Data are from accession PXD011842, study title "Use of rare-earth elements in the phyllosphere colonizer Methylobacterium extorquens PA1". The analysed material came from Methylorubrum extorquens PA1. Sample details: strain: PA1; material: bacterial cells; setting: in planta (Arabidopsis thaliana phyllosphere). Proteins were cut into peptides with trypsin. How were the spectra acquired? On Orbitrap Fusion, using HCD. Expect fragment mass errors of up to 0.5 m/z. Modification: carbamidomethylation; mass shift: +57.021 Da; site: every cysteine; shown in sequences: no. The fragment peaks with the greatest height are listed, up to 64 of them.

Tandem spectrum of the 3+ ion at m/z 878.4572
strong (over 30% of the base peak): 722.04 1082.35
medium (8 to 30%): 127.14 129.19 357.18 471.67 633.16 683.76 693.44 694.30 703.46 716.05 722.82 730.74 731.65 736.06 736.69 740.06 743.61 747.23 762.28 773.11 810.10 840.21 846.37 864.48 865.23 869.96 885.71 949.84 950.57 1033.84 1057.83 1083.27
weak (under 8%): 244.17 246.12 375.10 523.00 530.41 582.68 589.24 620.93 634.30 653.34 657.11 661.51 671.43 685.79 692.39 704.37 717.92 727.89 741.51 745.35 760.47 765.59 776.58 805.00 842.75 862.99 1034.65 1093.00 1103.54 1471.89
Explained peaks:
mz,ion
471.67,b4
582.68,b12(2+)
716.05,b15-H2O(2+) or y22-H2O(3+)
722.04,y22(3+)
731.65,y7
736.06,y14(2+)
736.69,b7
765.59,a8
776.58,b8-NH3
842.75,y8-NH3
864.48,b9
885.71,y17(2+)
949.84,y19(2+)
1033.84,y21(2+)
1057.83,y10
1082.35,y22(2+)
Candidate: [Carbamyl]-ALDKPPAGAPSDPSTKPTKAGVEEAR (prob. 0.35)
Measured neutral mass: 2632.350 Da